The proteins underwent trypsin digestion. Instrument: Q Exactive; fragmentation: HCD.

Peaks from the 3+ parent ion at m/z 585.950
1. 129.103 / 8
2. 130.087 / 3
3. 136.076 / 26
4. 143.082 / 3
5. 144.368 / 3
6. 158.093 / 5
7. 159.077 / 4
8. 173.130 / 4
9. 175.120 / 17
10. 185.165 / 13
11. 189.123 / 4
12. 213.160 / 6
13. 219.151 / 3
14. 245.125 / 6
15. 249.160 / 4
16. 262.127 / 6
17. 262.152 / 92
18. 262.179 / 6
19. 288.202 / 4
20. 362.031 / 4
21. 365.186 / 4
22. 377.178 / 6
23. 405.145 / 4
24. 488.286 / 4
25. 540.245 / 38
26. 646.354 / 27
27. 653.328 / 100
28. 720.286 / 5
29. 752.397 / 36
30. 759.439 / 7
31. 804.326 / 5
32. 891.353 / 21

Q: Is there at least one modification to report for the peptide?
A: Yes, namely oxidation on M3.

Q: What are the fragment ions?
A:
136.076: Imm-Y
158.093: y1-NH3
173.130: a2
175.120: y1
185.165: internal-LV-CO
213.160: internal-LV
245.125: y2-NH3
262.152: y2
377.178: y3
405.145: internal-M(ox)QE
540.245: y4
653.328: y5
720.286: b6
752.397: y6
891.353: b8

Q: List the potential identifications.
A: LSM(ox)QEDGNLVIYDSR (secure)

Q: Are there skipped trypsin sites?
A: No missed sites.

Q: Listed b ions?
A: b6 and b8.

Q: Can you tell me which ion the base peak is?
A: Identity of m/z 653.328: y5 - the last 5 residues (IYDSR), charge 1+.